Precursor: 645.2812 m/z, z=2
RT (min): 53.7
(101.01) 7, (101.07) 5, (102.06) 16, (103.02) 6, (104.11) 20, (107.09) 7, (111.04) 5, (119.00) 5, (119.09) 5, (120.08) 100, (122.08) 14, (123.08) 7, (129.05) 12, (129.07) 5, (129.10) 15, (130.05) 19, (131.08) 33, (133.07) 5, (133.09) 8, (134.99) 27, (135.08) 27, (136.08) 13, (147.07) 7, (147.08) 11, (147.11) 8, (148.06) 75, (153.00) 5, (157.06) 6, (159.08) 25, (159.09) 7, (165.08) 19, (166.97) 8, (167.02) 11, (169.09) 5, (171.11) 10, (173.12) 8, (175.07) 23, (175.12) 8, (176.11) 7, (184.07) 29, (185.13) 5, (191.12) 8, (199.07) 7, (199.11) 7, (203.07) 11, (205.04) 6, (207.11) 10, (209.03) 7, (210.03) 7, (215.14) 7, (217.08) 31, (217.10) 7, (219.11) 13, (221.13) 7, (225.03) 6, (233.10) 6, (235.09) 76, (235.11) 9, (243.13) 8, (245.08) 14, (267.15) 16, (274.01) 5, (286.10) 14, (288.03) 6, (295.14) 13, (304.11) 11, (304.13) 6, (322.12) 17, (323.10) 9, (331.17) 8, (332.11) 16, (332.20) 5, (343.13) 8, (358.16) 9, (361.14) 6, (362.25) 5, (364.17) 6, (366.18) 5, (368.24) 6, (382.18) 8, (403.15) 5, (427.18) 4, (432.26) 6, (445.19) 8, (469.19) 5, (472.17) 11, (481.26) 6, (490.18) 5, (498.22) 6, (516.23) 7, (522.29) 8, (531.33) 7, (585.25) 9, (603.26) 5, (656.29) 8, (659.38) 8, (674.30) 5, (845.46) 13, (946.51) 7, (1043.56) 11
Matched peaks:
- 148.06: y1 +E
- 235.09: y2 +S
- 322.12: y3 +S
- 469.19: y4 +F
- 159.08: b2 +SA
- 361.14: b4 +SD
- 490.18: b5 +E
- 603.26: b6 +L
- 674.30: b7 +A
- 130.05: y1-H2O
- 217.08: y2-H2O
- 304.11: y3-H2O
- 343.13: b4-H2O
- 472.17: b5-H2O
- 585.25: b6-H2O
- 656.29: b7-H2O
- 131.08: a2
- 332.11: internal SDE
- 332.20: internal LAF
- 358.16: internal DEL
- 364.17: internal FFS-H2O
- 366.18: internal AFF
- 382.18: internal FFS
- 403.15: internal ASDE
- 445.19: internal SDEL
- 102.06: imm E
- 120.08: imm F
Call: SASDELAFFSSE, probability 99%
Modified residues: none
Formula: C56H80N12O23
Precursor mass error: +1.5 ppm
Explained intensity: 44%
Observed mass: 1288.548 Da

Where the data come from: Sample source (organism): Macrostomum lignano. Recorded for this sample: strain: DV1. The peptides result from digestion with trypsin. Acquired on Q Exactive with HCD.